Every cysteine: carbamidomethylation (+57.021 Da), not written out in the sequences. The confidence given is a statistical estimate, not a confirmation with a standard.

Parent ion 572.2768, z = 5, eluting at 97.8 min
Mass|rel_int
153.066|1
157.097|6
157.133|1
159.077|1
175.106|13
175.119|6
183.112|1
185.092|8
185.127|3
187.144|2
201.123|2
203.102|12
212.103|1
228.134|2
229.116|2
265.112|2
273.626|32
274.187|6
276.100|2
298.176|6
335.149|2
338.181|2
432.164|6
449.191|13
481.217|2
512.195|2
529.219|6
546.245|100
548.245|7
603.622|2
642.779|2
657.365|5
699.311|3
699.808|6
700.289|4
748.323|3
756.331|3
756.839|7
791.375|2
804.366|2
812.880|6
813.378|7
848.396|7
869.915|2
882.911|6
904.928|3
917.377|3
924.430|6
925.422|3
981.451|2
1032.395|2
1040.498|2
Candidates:
#1 TTLNGEGLQHEDGHSHLLASTIPNCR | tentative, 60%
#2 other | tentative, 40%
Neutral mass: 2856.348 Da
Fragment annotation: 175.119 is y1+ +R, 335.149 is y2+ +C, 449.191 is y3+ +N, 546.245 is y4+ +P, 273.626 is y4++, 203.102 is b2+ +TT, 432.164 is y3-NH3+, 529.219 is y4-NH3+, 265.112 is y4-NH3++, 185.092 is b2-H2O+, 298.176 is b3-H2O+, 1040.498 is b20-H2O++, 175.106 is a2+, 157.133 is internal LA-CO, 159.077 is internal AS, 185.127 is internal LA, 212.103 is internal PN, 228.134 is internal LN, 338.181 is internal SHL

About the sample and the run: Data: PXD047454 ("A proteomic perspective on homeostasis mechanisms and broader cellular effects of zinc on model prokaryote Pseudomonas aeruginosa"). The specimen is from Pseudomonas aeruginosa PAO1. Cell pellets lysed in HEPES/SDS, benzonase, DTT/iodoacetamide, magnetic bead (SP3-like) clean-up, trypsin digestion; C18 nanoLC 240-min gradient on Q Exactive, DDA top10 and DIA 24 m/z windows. Recorded for this sample: material: cells; medium: M9 minimal medium; time: 16 h (mid-log phase). The peptides come from proteins digested with trypsin. The experiment used Q Exactive as its mass spectrometer.